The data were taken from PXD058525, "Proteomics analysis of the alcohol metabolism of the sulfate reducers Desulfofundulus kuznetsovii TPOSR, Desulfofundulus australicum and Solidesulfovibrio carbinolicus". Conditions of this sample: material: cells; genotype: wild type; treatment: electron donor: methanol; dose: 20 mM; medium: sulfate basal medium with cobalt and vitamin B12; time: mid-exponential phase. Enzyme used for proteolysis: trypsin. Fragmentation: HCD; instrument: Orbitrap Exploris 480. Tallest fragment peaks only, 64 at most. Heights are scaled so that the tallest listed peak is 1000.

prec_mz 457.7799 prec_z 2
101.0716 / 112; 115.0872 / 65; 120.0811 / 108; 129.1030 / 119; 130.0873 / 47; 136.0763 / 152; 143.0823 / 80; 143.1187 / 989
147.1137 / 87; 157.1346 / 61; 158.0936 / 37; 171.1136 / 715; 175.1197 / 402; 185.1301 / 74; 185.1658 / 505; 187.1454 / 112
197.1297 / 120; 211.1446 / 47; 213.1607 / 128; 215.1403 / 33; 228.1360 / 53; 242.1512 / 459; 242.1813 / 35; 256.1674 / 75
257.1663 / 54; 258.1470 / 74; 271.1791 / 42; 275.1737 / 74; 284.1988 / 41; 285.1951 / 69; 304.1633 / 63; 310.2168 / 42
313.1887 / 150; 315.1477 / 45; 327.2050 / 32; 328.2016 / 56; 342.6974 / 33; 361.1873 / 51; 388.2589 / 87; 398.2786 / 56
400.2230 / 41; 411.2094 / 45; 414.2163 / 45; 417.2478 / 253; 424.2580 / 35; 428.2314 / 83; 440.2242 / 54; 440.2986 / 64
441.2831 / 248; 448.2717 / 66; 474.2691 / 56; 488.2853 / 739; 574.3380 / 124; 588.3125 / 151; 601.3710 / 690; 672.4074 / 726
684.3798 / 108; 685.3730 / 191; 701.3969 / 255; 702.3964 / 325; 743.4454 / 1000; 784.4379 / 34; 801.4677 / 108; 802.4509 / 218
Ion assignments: 101.0716: imm. Q, 129.1030: y1-18, 130.0873: y1-17, 147.1137: y1, 185.1658: a2, 213.1607: b2, 258.1470: y2-17, 275.1737: y2, 388.2589: y3, 574.3380: y4, 685.3730: y5-17, 702.3964: y5, 784.4379: y6-17, 801.4677: y6
Proposed sequence: LVQWLQK (high)
Mods: none; Molecular formula: C44H71N11O10; Calculated monoisotopic mass: 913.5385 Da; Mass error: +7.3 ppm; Matched intensity: 18%; Backbone bonds with an ion: 6 of 6; Precursor neutral mass: 913.545 Da; Order taken from the database: none
Another precursor seems to contribute: GLAALAIER [z=2] - 171.1136: b2, 175.1197: y1, 242.1512: b3, 304.1633: y2, 313.1887: b4, 417.2478: y3, 488.2853: y4, 601.3710: y5, 672.4074: y6, 743.4454: y7